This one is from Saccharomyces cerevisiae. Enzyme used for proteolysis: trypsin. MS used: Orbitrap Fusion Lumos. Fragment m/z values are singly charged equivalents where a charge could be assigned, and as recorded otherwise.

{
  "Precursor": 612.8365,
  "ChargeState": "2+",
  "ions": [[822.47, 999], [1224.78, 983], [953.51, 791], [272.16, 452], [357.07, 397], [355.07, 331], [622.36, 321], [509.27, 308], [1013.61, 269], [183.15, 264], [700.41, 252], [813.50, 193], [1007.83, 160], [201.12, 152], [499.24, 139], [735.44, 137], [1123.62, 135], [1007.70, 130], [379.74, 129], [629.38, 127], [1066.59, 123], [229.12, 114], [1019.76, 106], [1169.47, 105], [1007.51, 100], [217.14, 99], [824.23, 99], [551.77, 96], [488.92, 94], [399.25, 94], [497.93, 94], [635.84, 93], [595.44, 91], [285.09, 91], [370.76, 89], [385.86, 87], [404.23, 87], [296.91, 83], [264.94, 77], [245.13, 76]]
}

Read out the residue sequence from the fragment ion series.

For the precursor at m/z 612.8365 in charge state 2+, the neutral mass is 1223.658 Da.

The y-ion series, read from the C-terminus, with a start of 19.018 (water plus a proton):
y ion 509.27: +490.25 = an unresolved gap
y ion 622.36: +113.09 = L/I
y ion 735.44: +113.08 = L/I
y ion 822.47: +87.03 = S
y ion 953.51: +131.04 = M
y ion 1066.59: +113.08 = L/I
y ion 1123.62: +57.03 = G
From: last y ion; to: whole peptide (MH+); difference: 101.05 = T

From these steps alone: TGLMSLL[gap 490.25]. Read L as L or I.

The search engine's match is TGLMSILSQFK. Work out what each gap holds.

SQFK accounts for the 490.25 gap (calc. 490.254).
Calculated mass 1223.658 Da; observed 1223.658 Da.

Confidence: near certain
Fragment annotation: 822.47 -> y7, 953.51 -> y8, 272.16 -> b3, 622.36 -> y5, 509.27 -> y4, 735.44 -> y6, 1123.62 -> y10, 1066.59 -> y9, 404.23 -> y3-18